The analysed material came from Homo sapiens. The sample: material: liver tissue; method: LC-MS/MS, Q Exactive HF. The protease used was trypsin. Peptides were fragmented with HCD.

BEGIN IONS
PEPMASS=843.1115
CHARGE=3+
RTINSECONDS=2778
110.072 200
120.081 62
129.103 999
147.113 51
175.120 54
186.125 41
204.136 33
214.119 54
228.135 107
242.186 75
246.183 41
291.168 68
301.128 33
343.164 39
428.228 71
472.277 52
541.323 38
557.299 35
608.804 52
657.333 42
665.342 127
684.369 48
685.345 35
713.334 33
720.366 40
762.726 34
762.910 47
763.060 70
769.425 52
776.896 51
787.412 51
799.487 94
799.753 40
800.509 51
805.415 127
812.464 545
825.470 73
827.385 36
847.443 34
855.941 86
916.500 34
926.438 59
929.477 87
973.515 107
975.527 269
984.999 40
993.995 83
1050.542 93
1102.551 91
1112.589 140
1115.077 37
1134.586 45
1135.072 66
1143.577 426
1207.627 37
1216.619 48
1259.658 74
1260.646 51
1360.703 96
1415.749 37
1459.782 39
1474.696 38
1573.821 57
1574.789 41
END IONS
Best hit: IKGEIEFHNVTFHYPSRPEVK
Match confidence: confident
Modified residues: none
Calculated monoisotopic mass: 2526.3019 Da
Error: +4.2 ppm
Protein match: Bile salt export pump (ABCB11, O95342)
Location: 416-436
Species: Homo sapiens
Neutral mass: 2526.313 Da
Stretches of unproven order: P15-R17, P18-E19
Assigned peaks:
m/z 147.113: y1
m/z 246.183: y2
m/z 472.277: y4
m/z 812.464: y7
m/z 975.527: y8
m/z 1112.589: y9
m/z 1259.658: y10
m/z 1360.703: y11
m/z 1459.782: y12
m/z 1573.821: y13
m/z 787.412: y13²⁺
m/z 855.941: y14²⁺
m/z 929.477: y15²⁺
m/z 993.995: y16²⁺
m/z 1050.542: y17²⁺
m/z 1115.077: y18²⁺
m/z 1143.577: y19²⁺
m/z 1207.627: y20²⁺
m/z 805.415: y20³⁺
m/z 242.186: b2
m/z 1415.749: b12
m/z 776.896: b13²⁺
m/z 129.103: y1-H2O
m/z 984.999: y16-H2O²⁺
m/z 1135.072: y19-NH3²⁺
m/z 186.125: internal KG
m/z 214.119: internal NV
m/z 301.128: internal HY
m/z 110.072: Imm-H
m/z 120.081: Imm-F